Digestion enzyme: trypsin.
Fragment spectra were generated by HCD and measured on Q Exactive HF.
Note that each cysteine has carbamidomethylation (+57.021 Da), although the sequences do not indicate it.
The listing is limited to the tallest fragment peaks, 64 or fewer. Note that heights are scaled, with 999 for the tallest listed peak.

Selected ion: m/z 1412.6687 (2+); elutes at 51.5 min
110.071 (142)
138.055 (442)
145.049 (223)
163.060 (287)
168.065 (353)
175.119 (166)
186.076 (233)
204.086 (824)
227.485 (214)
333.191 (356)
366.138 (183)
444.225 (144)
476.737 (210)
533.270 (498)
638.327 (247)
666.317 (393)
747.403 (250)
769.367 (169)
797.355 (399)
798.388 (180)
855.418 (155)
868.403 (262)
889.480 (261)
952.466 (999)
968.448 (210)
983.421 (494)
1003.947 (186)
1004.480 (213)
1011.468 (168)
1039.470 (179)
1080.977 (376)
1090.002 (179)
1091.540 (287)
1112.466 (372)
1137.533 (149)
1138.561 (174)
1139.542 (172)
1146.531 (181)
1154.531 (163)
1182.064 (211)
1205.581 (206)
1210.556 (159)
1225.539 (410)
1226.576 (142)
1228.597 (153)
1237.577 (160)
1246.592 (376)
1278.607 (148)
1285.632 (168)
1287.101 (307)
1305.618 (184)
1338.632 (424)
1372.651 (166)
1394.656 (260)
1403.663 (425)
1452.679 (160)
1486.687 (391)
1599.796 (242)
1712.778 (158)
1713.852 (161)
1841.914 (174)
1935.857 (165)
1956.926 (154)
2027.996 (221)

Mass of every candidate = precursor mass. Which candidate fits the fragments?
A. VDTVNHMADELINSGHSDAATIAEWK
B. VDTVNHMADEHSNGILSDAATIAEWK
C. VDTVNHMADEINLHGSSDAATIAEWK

VDTVNHMADELINSGHSDAATIAEWK, labeled A.

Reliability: 99%
Assignments: 533.270 -> y4; 983.421 -> b9; 1403.663 -> prec-H2O²⁺; 1338.632 -> b12; 1225.539 -> b11; 797.355 -> b7; 666.317 -> b6; 1486.687 -> y14; 1080.977 -> b21-H2O²⁺; 1246.592 -> b24²⁺; 1112.466 -> b10; 333.191 -> y2; 1091.540 -> y10; 868.403 -> b8; 889.480 -> y8; 747.403 -> y6; 638.327 -> a6; 1599.796 -> y15; 2027.996 -> y19; 1182.064 -> b23²⁺; 968.448 -> b18²⁺; 1205.581 -> y22²⁺; 1003.947 -> b19²⁺; 1305.618 -> y24²⁺; 1146.531 -> b22²⁺; 1039.470 -> b20²⁺; 1090.002 -> b21²⁺; 1841.914 -> y17; 1139.542 -> y21-H2O²⁺; 769.367 -> a7; 1285.632 -> y12; 1372.651 -> y13; 1935.857 -> b18; 1452.679 -> b13; 1237.577 -> b24-H2O²⁺; 1956.926 -> y18; 1228.597 -> y11; 1137.533 -> b22-H2O²⁺; 444.225 -> y3-H2O; 110.071 -> H immonium